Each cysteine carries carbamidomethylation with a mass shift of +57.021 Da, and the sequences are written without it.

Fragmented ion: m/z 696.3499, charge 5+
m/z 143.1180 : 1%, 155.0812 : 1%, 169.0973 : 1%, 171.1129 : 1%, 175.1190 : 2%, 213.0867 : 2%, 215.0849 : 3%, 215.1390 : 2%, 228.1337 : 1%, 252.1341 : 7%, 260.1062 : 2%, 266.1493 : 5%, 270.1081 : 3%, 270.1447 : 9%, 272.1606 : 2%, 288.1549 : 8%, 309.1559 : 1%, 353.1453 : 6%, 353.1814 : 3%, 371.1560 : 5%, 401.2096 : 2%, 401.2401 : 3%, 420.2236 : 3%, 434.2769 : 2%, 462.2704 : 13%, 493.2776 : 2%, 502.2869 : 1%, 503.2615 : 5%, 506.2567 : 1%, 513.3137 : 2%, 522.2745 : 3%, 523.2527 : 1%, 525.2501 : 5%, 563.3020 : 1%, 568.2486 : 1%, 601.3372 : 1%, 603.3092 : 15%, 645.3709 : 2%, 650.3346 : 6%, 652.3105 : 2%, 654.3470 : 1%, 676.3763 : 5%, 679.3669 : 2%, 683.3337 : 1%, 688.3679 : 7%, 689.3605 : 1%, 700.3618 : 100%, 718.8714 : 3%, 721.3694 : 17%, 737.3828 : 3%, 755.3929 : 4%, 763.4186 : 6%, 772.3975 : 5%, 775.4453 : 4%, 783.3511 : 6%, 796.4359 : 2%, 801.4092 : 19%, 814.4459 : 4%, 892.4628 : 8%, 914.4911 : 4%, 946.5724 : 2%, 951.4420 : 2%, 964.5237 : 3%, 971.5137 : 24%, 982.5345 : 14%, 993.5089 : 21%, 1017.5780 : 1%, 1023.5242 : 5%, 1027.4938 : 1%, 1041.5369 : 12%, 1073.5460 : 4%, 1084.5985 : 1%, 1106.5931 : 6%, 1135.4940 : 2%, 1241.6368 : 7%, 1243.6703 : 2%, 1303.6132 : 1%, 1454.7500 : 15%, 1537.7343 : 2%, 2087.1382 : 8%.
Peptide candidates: {"GAMPPAPVPPGTPAPPGPATMMPDGTLGLTPPTTER": 0.90}
Formula: C153H245N39O47S3
Mass error: -0.3 ppm
Protein: Non-POU domain-containing octamer-binding protein (Nono, Q99K48)
Order taken from the database: G1-M3, P4-A6, P7-V8, P9-T12, P13-A14, P15-M22, P23-T26, T33-E35
Marked peaks: 700.3618 [y6+], 971.5137 [y9+], 801.4092 [y7+], 721.3694 [b8+], 603.3092 [y5+], 1454.7500 [y14+], 462.2704 [int. PPAPV], 270.1447 [int. TPA], 1241.6368 [b14+], 252.1341 [int. PPG], 525.2501 [b6+], 266.1493 [int. PPA], 371.1560 [int. PDGT], 914.4911 [y8+], 1073.5460 [b12+], 718.8714 [y14-H2O++], 270.1081 [int. PDG], 420.2236 [int. PAPPG], 353.1814 [int. PPGT], 175.1190 [y1+], 215.1390 [int. TL], 213.0867 [int. PD], 401.2096 [y7++], 260.1062 [b3+], 272.1606 [int. GTL], 1084.5985 [y10+], 171.1129 [int. LG], 169.0973 [int. PA], 506.2567 [y4+], 155.0812 [int. PG], 683.3337 [y6-NH3+], 143.1180 [int. LG-CO]

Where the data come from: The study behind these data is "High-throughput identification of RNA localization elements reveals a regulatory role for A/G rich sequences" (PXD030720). Species: Mus musculus. Sample details: material: RNA pull-down eluate from differentiated neuronal cell lysate; extract: desthiobiotinylated RNA affinity purification. Enzyme: trypsin. Spectra were acquired on Q Exactive HF. Where isotope peaks gave a fragment's charge, it was converted to its singly charged m/z.